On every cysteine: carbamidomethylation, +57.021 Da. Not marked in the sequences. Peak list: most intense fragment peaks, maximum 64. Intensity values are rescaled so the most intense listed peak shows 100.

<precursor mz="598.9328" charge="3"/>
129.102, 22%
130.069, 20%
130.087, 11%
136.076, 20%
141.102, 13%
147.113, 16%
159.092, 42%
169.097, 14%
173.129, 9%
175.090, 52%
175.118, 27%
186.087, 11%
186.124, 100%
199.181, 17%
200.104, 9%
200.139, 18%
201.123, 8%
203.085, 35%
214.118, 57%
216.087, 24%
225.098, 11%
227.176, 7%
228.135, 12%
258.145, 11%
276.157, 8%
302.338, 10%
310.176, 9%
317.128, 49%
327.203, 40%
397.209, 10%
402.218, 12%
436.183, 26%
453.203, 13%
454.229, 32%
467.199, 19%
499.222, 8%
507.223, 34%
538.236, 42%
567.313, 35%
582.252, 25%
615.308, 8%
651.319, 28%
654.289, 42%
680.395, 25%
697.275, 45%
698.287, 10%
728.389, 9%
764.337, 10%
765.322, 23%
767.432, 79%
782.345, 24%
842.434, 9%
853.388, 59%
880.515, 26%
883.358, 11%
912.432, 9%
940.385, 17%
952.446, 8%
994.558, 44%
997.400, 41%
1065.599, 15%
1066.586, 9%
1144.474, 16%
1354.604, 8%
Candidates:
1) SHQNALFGGWDEYDR	0.99
Mods: none
Precursor mass error: +0.5 ppm
Intensity explained: 25%
Bond coverage: 10 of 14
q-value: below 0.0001
Residues the ladder does not order: S1-H2, Q3-N4, E12-D14
Assigned peaks: 175.118 -> y1 | 582.252 -> y4 | 697.275 -> y5 | 883.358 -> y6 | 940.385 -> y7 | 997.400 -> y8 | 1144.474 -> y9 | 225.098 -> b2 | 467.199 -> b4 | 538.236 -> b5 | 651.319 -> b6 | 912.432 -> b9 | 436.183 -> y3-17 | 136.076 -> immonium Y | 159.092 -> immonium W

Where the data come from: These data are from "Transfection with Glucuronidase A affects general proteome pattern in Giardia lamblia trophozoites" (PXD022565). Origin (species): Giardia duodenalis assemblage B. Sample details: strain: WBC6; material: trophozoites; genotype: wild type (untransfected); medium: modified TYI-S-33. The protease used was trypsin. The peptide ions were fragmented by HCD; the mass spectrometer was Q Exactive HF.